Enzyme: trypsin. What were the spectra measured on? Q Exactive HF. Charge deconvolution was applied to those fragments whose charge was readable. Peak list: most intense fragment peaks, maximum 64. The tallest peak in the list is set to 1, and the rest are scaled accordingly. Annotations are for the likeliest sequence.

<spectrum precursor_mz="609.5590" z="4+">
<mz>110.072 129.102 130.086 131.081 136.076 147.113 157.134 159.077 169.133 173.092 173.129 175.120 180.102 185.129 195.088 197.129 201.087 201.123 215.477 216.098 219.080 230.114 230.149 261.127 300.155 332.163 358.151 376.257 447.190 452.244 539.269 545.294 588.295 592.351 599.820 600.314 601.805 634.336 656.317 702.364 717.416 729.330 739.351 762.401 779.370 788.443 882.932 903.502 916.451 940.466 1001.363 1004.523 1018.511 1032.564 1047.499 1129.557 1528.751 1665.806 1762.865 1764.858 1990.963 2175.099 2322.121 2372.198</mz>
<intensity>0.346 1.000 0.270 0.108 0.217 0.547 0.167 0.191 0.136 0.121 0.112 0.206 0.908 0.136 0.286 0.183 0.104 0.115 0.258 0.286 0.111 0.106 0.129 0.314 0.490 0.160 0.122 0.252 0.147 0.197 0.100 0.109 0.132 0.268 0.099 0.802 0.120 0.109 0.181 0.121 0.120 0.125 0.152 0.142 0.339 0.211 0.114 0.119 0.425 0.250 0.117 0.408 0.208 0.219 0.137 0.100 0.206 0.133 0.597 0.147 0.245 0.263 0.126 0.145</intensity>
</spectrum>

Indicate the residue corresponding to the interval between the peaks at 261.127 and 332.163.
For a gap of 71.036, the match is alanine (A), with residue mass 71.037.

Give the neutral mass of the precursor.
2434.207 Da, i.e. (m/z − 1.00728) × 4.

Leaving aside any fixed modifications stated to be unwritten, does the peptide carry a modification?
Yes, record oxidation on M2.

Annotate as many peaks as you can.
147.113 y1; 376.257 y3; 940.466 y8; 539.269 y9 2+; 1528.751 y14; 1665.806 y15; 1762.865 y16; 588.295 y16 3+; 1990.963 y18; 2175.099 y20; 2322.121 y21; 261.127 b2; 332.163 b3; 129.102 y1-H2O; 130.086 y1-NH3; 197.129 b2-CH4SO; 300.155 int(ALD); 358.151 int(HGY); 447.190 int(M(ox)ALD); 110.072 imm. H; 136.076 imm. Y

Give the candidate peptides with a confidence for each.
IM(ox)ALDLPHGGHLSHGYQTDTKK, confident, 99%

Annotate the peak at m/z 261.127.
The ion b2 gives the peak at m/z 261.127; it corresponds to the first 2 residues (IM), charge 1+.

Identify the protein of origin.
Serine hydroxymethyltransferase (LOC100843106, I1GNI8), residues 163 to 184.

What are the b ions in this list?
b2 and b3.

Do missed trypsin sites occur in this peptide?
Missed cleavage count: 1; located after K21.